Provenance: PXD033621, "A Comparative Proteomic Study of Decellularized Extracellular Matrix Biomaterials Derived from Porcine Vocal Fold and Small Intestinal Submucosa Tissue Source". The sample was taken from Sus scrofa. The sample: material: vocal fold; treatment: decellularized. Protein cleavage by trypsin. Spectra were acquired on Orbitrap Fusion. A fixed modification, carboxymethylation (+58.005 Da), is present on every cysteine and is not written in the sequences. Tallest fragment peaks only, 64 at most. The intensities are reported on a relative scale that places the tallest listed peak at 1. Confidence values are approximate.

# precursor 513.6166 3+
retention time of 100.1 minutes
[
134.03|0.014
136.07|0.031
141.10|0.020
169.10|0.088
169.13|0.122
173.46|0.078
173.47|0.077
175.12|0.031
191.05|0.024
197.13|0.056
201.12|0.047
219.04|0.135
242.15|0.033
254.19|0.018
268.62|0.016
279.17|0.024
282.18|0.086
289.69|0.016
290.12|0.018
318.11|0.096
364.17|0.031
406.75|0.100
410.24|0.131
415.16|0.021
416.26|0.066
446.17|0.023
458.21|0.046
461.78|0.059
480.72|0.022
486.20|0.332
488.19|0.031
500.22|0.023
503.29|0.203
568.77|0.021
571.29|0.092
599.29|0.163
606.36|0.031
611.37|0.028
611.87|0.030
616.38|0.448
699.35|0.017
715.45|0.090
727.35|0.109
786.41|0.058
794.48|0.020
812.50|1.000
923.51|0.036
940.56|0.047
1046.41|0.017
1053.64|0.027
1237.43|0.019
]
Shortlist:
- CGVPAIQPVLSGLAR (very high)
Modified residues: only the fixed ones
Chemical formula: C67H115N19O20S
Monoisotopic mass: 1537.8286 Da
Intensity explained: 87%
Bond coverage: 11 of 14
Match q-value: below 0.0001
Observed mass: 1537.828 Da
Stretches of unproven order: C1-G2, G12-A14
Peak identities: y8 = 812.50, y6 = 616.38, b5 = 486.20, y5 = 503.29, b6 = 599.29, b2 = 219.04, internal PAIQ = 410.24, internal VP-CO = 169.13, b7 = 727.35, y8^2 = 406.75, b3 = 318.11, a6 = 571.29, y7 = 715.45, internal PA = 169.10, internal PAI = 282.18, y4 = 416.26, y9-H2O^2 = 461.78, internal VP = 197.13, internal LS = 201.12, y9 = 940.56, a5 = 458.21, internal IQ = 242.15, internal PAIQPV = 606.36, y1 = 175.12, y12^2 isotope = 611.87, y12^2 = 611.37, y10 = 1053.64, a2 = 191.05, b4 = 415.16, internal PA-CO = 141.10, a3 = 290.12, a7 = 699.35, a1 = 134.03